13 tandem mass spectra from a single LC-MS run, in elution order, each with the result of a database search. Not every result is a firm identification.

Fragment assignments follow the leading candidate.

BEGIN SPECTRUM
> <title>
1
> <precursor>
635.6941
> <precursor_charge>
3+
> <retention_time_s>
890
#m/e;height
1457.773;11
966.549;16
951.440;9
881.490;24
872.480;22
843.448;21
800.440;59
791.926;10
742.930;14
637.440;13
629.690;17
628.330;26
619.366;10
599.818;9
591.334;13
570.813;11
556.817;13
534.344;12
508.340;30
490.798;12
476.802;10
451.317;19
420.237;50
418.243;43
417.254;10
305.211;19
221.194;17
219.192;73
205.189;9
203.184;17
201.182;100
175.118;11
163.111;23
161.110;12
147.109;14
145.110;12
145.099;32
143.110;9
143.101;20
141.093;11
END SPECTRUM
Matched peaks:
451.32,y1 +K[+304.2054]
508.34,y2 +G
742.93,y7++
420.24,b1 +[+304.2054]-D
490.80,b3++ +K[+304.2054]Q
570.81,b4++ +C[+57.0215]
619.37,y3-NH3
629.69,p-NH3+++
305.21,tag ion
Potential peptides:
- [+304.2054]-DK[+304.2054]QC[+57.0215]QQGK[+304.2054] as its M+1 isotope	0.90
- [+304.2054]-DK[+304.2054]QC[+57.0215]Q[+0.9840]QGK[+304.2054]	0.05
A deamidated peptide is hard to tell from a heavier isotope of the unmodified one.
Bond coverage: 5 of 7
Protein: Fibrillin-2 (C7M84_007946, A0A3R7MDR2)
Measured neutral mass: 1904.060 Da (M+1 peak)

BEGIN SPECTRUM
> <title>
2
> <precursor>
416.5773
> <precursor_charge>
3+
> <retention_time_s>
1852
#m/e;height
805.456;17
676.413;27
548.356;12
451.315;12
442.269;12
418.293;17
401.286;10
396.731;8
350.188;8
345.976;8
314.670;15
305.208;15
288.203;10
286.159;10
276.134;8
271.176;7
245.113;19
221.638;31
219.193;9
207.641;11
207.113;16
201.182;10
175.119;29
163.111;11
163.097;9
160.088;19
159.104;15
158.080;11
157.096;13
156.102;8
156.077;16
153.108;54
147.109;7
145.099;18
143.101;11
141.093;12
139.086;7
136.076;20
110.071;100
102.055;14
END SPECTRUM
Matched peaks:
175.12,y1 +R
288.20,y2 +I
401.29,y3 +L
548.36,y4 +F
676.41,y6 +GA
805.46,y7 +E
442.27,b1 +[+304.2054]-H
221.64,b1++
286.16,b2++ +E
314.67,b3++ +G
350.19,b4++ +A
271.18,y2-NH3
276.13,int(GAF)
102.06,immonium E
110.07,immonium H
Potential peptides:
- [+304.2054]-HEGAFLIR as its M+1 isotope	0.99
Bond coverage: 7 of 7
Protein: Protein E(Sev)2B (C7M84_014523, A0A3R7M533)
Measured neutral mass: 1246.710 Da (M+1 peak)

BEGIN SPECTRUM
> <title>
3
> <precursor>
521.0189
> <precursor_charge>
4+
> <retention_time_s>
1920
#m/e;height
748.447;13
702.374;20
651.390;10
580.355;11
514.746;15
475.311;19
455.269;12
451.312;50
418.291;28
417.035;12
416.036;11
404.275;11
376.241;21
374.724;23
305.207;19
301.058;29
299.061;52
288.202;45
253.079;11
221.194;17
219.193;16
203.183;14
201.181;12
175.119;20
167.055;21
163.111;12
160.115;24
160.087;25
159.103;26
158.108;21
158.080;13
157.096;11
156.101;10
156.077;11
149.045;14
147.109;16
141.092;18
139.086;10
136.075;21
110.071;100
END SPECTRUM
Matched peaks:
175.12,y1 +R
288.20,y2 +I
702.37,y6
376.24,b1 +[+304.2054]-A
475.31,b2 +V
514.75,b7++
110.07,immonium H
Potential peptides:
- [+304.2054]-AVHEDGDTHIALDDIR	0.70
Measured neutral mass: 2080.046 Da

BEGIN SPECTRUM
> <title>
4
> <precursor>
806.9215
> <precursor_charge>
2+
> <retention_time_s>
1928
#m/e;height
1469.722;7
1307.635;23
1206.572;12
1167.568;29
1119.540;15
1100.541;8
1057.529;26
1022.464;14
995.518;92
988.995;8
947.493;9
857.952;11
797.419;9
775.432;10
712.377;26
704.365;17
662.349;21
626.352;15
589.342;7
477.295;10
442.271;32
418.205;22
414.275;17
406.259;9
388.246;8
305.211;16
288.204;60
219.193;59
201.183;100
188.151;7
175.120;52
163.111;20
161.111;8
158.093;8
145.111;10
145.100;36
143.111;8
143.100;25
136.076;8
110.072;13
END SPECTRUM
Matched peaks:
175.12,y1 +R
418.21,y3 +NE
1022.46,y9
1206.57,y11 +AL
406.26,b1 +[+304.2054]-T
477.30,b2 +A
158.09,y1-NH3
797.42,p-H2O++
305.21,tag ion
Potential peptides:
- [+304.2054]-TALGTMTVDNER as its M+1 isotope	0.80
Measured neutral mass: 1611.828 Da (M+1 peak)

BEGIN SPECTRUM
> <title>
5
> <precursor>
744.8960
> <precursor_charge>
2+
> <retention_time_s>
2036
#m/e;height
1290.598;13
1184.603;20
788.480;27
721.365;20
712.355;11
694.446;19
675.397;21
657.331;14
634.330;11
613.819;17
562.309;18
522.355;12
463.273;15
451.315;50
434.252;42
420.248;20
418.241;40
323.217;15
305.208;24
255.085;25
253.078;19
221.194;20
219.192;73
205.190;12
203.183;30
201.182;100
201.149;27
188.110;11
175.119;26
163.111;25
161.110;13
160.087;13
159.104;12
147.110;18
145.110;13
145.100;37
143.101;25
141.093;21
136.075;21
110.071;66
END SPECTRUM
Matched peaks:
451.32,y1 +K[+304.2054]
434.25,b1 +[+304.2054]-E
634.33,b3 +AE
721.37,b4 +S
Potential peptides:
- [+304.2054]-EAESWMK[+304.2054]	0.60
Measured neutral mass: 1487.777 Da

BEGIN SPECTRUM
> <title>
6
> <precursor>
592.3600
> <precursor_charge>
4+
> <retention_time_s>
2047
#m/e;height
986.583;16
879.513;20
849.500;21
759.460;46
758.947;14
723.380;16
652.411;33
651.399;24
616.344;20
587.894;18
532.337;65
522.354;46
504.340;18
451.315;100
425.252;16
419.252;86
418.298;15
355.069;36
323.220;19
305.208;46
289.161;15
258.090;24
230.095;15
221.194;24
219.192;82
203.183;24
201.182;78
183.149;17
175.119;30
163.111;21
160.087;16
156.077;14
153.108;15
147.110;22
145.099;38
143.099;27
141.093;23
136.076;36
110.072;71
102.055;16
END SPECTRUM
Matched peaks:
451.32,y1 +K[+304.2054]
522.35,y2 +A
651.40,y3 +E
849.50,y5 +PT
425.25,y5++
419.25,b1 +[+304.2054]-N
532.34,b2 +I
587.89,b5++ +PIK[+304.2054]
652.41,b6++ +E
759.46,b8++ +VD
504.34,a2
986.58,int(PIK[+304.2054]EVD)
102.06,immonium E
Potential peptides:
- [+304.2054]-NIPIK[+304.2054]EVDPTEAK[+304.2054]	0.99
Bond coverage: 8 of 12
Measured neutral mass: 2365.411 Da

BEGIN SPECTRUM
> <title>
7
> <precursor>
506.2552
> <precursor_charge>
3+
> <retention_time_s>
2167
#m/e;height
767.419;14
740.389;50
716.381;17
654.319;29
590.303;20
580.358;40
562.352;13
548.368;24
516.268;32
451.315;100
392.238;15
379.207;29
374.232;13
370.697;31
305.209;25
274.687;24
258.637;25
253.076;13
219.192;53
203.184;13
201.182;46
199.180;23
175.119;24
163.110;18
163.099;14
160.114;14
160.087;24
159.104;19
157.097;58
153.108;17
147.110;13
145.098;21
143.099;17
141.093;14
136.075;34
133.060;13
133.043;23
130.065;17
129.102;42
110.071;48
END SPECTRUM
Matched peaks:
175.12,y1 +R
379.21,y3 +GF
516.27,y4 +H
258.64,y4++
716.38,y6 +SL
392.24,b1 +[+304.2054]-S
590.30,b3-CH4SO
110.07,immonium H
Potential peptides:
- [+304.2054]-SM[+15.9949]DFSLHGFR	0.99
Bond coverage: 5 of 9
Measured neutral mass: 1515.744 Da

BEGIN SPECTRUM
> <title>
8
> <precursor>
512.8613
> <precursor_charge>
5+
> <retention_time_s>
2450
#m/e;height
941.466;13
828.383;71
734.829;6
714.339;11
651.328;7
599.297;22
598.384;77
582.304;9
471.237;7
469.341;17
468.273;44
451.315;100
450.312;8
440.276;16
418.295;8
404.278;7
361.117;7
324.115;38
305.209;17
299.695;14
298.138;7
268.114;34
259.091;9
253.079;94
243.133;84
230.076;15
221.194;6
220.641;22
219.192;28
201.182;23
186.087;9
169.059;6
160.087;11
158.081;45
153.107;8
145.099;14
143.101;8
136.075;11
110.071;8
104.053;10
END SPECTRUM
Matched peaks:
734.83,y13++
468.27,b1 +[+304.2054]-Y
440.28,a1
110.07,immonium H
136.08,immonium Y
Potential peptides:
- [+304.2054]-YGGIGQVIGHEITHGFDDQGR	0.30
- [+304.2054]-SDNDDDPPRAASRASSVRPSR	0.15
The fragments do not clearly separate these candidates.
Measured neutral mass: 2559.270 Da

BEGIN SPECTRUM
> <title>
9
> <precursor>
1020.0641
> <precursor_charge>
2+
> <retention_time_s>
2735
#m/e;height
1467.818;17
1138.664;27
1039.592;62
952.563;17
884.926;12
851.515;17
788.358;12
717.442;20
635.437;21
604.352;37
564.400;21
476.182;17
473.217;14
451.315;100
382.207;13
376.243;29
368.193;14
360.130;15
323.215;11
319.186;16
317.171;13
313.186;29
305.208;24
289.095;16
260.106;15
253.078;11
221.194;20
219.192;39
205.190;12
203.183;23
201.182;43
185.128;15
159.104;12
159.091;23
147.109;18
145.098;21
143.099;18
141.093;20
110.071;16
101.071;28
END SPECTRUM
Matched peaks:
451.32,y1 +K[+304.2054]
564.40,y2 +L
635.44,y3 +A
851.52,y5 +SE
952.56,y6 +T
1039.59,y7 +S
1138.66,y8 +V
1467.82,y11 +TDL
185.13,b2 +IA
313.19,b3 +Q
473.22,b4 +C[+57.0215]
788.36,b7 +VTD
360.13,int(AQC[+57.0215])
476.18,int(C[+57.0215]VTD)
101.07,immonium Q
Potential peptides:
- IAQC[+57.0215]VTDLVSTSEALK[+304.2054]	0.90
Bond coverage: 12 of 15
Protein: I/LWEQ domain-containing protein (C7M84_017129, A0A423SL96)
Measured neutral mass: 2038.114 Da

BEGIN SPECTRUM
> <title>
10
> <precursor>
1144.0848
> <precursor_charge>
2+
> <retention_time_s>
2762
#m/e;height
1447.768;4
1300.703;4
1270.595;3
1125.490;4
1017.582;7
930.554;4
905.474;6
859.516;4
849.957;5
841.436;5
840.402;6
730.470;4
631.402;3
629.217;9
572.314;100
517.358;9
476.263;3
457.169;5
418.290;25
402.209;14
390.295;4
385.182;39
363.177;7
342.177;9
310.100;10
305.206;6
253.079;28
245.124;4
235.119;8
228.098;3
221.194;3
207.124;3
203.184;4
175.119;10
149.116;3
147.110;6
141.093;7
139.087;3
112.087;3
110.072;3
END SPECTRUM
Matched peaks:
840.40,y7
1270.60,y11
418.29,b1 +[+304.2054]-I
517.36,b2 +V
631.40,b4 +GG
730.47,b5 +V
859.52,b6 +E
930.55,b7 +A
1017.58,b8 +S
1300.70,b11 +PGE
1447.77,b12 +F
841.44,b14++ +PH
905.47,b15++ +Q
390.30,a1
363.18,int(PHQ)
476.26,int(PHQI)
110.07,immonium H
Potential peptides:
- [+304.2054]-IVGGVEASPGEFPHQISMQ	0.99
Bond coverage: 11 of 18
Protein: Trypsin 3 (C7M84_020195, A0A3R7PD60)
Measured neutral mass: 2286.155 Da

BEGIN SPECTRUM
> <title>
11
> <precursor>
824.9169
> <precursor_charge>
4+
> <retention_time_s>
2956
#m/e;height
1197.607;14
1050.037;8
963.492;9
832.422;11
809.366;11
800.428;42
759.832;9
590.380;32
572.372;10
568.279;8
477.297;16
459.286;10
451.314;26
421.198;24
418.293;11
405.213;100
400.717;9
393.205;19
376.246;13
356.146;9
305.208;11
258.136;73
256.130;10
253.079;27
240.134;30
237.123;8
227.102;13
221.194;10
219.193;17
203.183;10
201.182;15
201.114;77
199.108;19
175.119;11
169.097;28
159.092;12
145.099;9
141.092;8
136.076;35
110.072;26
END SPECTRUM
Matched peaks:
175.12,y1 +R
800.43,y7
400.72,y7++
963.49,y8 +Y
1197.61,y10 +PH
376.25,b1 +[+304.2054]-A
477.30,b2 +T
590.38,b3 +I
1050.04,b16++
459.29,b2-H2O
572.37,b3-H2O
356.15,int(PEE)
110.07,immonium H
136.08,immonium Y
Potential peptides:
- [+304.2054]-ATIPEEEQADIFHEIAPHYPQLEASR as its M+1 isotope	0.90
Bond coverage: 7 of 25
Protein: Large ribosomal subunit protein bL19m (C7M84_005423, A0A423THR7)
Measured neutral mass: 3295.638 Da (M+1 peak)

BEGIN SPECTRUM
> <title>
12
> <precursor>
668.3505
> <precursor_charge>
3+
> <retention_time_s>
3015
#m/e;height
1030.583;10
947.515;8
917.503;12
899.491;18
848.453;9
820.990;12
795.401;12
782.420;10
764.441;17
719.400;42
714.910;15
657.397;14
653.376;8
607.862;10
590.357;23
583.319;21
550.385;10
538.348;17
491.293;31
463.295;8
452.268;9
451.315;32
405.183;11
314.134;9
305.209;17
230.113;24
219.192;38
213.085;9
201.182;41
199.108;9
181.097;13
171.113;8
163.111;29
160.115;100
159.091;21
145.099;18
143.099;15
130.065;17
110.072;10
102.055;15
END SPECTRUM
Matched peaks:
451.32,y1 +K[+304.2054]
550.39,y2 +V
583.32,b2 +[+304.2054]-FM
795.40,b4 +PD
102.06,immonium E
159.09,immonium W
Potential peptides:
- [+304.2054]-FMPDWEAAAEVK[+304.2054] as its M+1 isotope	0.50
Measured neutral mass: 2002.030 Da (M+1 peak)

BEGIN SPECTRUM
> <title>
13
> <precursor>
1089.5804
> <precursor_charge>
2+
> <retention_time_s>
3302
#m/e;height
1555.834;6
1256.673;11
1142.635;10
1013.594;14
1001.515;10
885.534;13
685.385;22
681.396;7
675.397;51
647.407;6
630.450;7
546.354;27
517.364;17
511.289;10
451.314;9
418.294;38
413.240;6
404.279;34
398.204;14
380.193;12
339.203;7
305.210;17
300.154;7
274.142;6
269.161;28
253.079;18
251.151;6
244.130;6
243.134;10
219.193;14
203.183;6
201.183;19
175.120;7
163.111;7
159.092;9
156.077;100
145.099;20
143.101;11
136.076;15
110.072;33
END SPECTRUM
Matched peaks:
175.12,y1 +R
1001.52,y9
404.28,b1 +[+304.2054]-V
517.36,b2 +I
630.45,b3 +I
159.09,immonium W
305.21,tag ion
Potential peptides:
- [+304.2054]-VIIWMNDGVTGTWQPR as its M+1 isotope	0.75
Measured neutral mass: 2177.146 Da (M+1 peak)

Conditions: organism=Penaeus vannamei. Sample conditions: material: hepatopancreas; treatment: white spot syndrome virus infection; time: 12 h post infection. The digest was prepared with trypsin. For these measurements the instrument was Q Exactive HF.